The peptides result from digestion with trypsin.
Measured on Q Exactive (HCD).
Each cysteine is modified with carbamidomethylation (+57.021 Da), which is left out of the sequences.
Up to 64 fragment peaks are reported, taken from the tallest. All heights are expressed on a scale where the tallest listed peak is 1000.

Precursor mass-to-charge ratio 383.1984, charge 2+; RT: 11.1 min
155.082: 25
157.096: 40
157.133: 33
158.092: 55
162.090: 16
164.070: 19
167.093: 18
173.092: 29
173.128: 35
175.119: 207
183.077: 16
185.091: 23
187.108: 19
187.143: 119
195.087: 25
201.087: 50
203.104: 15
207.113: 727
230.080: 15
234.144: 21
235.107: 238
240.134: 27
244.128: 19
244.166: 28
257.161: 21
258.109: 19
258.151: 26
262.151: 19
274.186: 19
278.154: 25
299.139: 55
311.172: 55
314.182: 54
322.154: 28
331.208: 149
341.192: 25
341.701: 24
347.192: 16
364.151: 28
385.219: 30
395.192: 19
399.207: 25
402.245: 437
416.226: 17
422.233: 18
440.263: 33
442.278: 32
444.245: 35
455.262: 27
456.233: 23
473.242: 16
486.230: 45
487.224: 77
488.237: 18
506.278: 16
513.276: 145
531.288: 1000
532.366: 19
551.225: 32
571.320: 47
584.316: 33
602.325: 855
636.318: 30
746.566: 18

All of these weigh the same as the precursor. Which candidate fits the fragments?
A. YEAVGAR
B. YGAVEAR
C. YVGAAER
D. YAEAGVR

D

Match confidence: 99%
Annotation: {"internal GV": 157.096, "y1-NH3": 158.092, "internal AE-CO": 173.092, "y1": 175.119, "internal AE-H2O": 183.077, "internal AE": 201.087, "a2": 207.113, "b2": 235.107, "y2-NH3": 257.161, "internal EAG": 258.109, "y2": 274.186, "y3-NH3": 314.182, "y3": 331.208, "b3": 364.151, "y4-NH3": 385.219, "y4": 402.245, "y5-H2O": 513.276, "y5": 531.288, "y6-H2O": 584.316, "y6": 602.325}